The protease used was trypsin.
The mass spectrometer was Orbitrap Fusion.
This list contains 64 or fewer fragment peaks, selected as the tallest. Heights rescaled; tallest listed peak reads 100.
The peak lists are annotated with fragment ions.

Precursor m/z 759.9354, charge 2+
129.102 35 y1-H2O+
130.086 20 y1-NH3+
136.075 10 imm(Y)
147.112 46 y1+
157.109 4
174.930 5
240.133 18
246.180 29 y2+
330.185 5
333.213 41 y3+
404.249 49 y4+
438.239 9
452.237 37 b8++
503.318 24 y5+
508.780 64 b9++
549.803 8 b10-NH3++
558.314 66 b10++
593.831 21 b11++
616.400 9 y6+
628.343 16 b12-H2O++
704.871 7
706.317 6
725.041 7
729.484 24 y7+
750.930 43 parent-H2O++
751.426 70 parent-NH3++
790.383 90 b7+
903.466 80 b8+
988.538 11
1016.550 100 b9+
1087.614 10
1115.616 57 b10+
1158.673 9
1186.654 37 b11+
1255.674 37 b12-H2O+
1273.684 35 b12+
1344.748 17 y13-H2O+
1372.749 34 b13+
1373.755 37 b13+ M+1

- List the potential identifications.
  RYANIGDIIVASVK
Confidence in the match: 99%

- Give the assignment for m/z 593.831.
  That peak, m/z 593.831, is b11++: the first 11 residues (RYANIGDIIVA), charge 2+.

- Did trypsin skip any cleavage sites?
  Count: 1. Location: after R1.

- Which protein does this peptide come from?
  Large ribosomal subunit protein uL14 (rplN, A0A3E2V8F0, Enterocloster citroniae), residues 31 to 44; it is shared, with other genes numbering 2.